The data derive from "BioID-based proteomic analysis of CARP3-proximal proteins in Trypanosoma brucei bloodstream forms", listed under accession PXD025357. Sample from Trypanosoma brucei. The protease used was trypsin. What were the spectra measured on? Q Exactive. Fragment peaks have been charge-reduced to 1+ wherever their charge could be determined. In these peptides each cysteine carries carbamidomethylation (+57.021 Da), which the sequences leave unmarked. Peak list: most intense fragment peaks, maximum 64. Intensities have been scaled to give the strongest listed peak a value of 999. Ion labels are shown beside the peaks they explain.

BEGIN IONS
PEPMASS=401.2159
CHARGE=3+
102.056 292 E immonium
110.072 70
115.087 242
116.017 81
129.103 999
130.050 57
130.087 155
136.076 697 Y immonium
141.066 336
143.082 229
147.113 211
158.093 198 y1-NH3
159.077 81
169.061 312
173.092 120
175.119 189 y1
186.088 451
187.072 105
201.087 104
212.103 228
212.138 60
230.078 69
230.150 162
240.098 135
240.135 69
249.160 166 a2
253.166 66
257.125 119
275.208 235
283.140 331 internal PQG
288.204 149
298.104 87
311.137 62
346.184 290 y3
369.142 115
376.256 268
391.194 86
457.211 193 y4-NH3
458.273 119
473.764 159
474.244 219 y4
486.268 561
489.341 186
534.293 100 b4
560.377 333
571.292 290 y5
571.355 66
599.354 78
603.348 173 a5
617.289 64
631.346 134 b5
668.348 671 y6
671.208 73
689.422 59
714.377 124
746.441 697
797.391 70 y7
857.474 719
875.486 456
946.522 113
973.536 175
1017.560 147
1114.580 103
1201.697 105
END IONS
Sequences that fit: {"YLKEPPQGNR": 0.99}
Modified residues: none
Chemical formula: C53H84N16O16
Calculated monoisotopic mass: 1200.6251 Da
Residues whose order the peaks leave open: Y1-K3, G8-N9